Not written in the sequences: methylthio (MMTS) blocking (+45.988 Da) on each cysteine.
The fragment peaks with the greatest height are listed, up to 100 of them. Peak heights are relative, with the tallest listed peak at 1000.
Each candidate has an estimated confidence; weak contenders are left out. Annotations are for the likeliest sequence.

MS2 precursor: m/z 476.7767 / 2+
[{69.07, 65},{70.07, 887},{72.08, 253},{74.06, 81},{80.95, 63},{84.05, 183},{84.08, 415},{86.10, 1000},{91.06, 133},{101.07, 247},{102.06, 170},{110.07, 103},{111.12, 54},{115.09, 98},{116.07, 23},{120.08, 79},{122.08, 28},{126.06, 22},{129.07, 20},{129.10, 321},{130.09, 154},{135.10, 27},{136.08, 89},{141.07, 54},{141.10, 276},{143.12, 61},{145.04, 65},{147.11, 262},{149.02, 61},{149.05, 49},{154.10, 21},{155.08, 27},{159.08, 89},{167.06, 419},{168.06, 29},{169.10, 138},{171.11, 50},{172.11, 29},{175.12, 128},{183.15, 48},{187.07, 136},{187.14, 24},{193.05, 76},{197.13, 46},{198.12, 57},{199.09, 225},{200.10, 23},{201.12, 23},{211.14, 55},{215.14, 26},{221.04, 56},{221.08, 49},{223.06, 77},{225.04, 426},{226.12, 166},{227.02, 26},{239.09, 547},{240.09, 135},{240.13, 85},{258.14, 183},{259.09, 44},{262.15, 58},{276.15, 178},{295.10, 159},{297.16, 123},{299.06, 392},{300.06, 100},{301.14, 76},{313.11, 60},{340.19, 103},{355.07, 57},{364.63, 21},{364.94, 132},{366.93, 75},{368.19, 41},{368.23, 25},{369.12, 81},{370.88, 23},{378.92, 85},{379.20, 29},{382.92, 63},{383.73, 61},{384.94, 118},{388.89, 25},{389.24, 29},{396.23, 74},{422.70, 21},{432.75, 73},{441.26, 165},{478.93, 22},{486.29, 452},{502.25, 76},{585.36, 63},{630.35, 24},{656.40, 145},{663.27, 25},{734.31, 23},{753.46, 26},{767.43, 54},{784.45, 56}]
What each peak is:
y1: 147.11
y2: 276.15
y3: 389.24
y4: 486.29
y5: 585.36
y6: 656.40
y7: 784.45
y8++: 441.26
b2: 169.10
b3: 297.16
b4: 368.19
y1-H2O: 129.10
y1-NH3: 130.09
y2-H2O: 258.14
y7-NH3: 767.43
y7-H2O++: 383.73
y8-NH3++: 432.75
a2: 141.10
internal-PLE: 340.19
internal-PQAV: 396.23
imm(P): 70.07
imm(V): 72.08
imm(E-H2O): 84.05
imm(K-NH3): 84.08
imm(L/I): 86.10
imm(Q): 101.07
imm(E): 102.06
Putative peptide: APQAVPLEK (confident)
PTMs: none | Molecular formula: C43H73N11O13 | Precursor error: -0.1 ppm | Intensity explained: 50% | Bonds covered: 8 of 8 | Protein match: Mediator of DNA damage checkpoint protein 1 (MDC1, Q14676) | Observed mass: 951.539 Da

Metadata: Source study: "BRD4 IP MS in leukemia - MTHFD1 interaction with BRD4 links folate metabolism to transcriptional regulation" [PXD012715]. The sample material stems from Homo sapiens. Recorded for this sample: material: nuclear extract of leukemia cells; extract: BRD4 immunopurification, on-bead digest. Proteolysis: trypsin. Spectra were recorded on Q Exactive using HCD fragmentation.